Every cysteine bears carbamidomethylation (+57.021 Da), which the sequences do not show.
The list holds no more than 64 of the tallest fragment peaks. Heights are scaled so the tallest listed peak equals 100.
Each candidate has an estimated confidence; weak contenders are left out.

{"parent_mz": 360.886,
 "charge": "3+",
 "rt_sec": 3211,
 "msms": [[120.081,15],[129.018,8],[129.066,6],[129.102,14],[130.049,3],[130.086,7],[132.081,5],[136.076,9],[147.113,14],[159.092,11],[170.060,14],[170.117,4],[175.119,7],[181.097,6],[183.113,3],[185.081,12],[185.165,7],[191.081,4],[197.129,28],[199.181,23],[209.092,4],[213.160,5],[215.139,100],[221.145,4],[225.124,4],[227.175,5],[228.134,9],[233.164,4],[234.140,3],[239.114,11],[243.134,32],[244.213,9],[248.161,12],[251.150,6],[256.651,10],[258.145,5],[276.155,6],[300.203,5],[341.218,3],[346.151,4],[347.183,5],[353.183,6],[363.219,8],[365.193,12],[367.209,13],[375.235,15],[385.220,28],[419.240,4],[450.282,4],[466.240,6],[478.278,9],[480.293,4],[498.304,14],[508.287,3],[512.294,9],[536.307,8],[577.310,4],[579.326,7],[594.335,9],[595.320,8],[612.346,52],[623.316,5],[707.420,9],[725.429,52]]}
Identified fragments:
y1 +K	147.113
y2 +T	248.161
y3 +H	385.220
y4 +I	498.304
y5 +N	612.346
y6 +L	725.429
y6^2	363.219
b2 +LE	243.134
y1-H2O	129.102
y1-NH3	130.086
y3-H2O	367.209
y4-H2O	480.293
y5-H2O	594.335
y5-NH3	595.320
y6-H2O	707.420
b2-H2O	225.124
a2	215.139
internal IL-CO	199.181
internal IL	227.175
internal LN	228.134
internal HT	239.114
internal IH	251.150
internal ILN	341.218
internal NIH	365.193
internal NIHT	466.240
internal LNIH	478.278
ID: LEILNIHTK, near certain, 99%
Chemical formula: C49H85N13O14; Theoretical neutral mass: 1079.6339 Da; Intensity explained: 63%; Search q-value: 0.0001; From protein: Cdc48-like protein, putative (EHI_176970, C4LY22); Position in protein: 377-385; Organism: Entamoeba histolytica; Observed mass: 1079.636 Da

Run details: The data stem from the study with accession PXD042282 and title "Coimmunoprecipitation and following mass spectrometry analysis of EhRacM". Taxon: Entamoeba histolytica HM-1:IMSS. Recorded for this sample: strain: HM-1:IMSS; material: trophozoites; genotype: empty vector (pEhEx-HA mock); treatment: DSP crosslinking; medium: BIS medium; extract: anti-HA co-immunoprecipitation eluate. Cleavage enzyme: trypsin. Data were collected on Orbitrap Fusion Lumos.